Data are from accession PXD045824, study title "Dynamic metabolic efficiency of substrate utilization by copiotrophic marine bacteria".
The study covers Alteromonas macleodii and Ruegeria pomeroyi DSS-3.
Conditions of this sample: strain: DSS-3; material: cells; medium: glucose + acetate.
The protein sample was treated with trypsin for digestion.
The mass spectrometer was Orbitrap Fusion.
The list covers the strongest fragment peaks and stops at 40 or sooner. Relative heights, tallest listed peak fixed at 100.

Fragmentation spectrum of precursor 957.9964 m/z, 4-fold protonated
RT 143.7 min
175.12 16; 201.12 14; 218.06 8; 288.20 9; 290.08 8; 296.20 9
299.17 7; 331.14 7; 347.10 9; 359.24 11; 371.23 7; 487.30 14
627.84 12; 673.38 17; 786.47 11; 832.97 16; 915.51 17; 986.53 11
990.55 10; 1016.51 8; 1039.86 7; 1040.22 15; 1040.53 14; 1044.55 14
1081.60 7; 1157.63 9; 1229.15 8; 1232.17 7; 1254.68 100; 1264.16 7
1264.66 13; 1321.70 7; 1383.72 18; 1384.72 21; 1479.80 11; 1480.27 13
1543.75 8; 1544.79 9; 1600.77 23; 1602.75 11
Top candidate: AGITANAIC[Carbamidomethyl]PGYIATEM[Oxidation]VMAIPEKVRDSIVAGIPAGR
Assignment confidence: 0.55
Lower-ranked matches: anything else, probability 0.45
Observed mass: 3827.956 Da
Labelled peaks: 175.12 y1 | 832.97 y16²⁺ | 990.55 y19²⁺ | 1264.16 y24²⁺ | 986.53 y28³⁺ | 1039.86 y29³⁺ | 1232.17 y24-CH4SO²⁺ | 1264.66 y24²⁺ isotope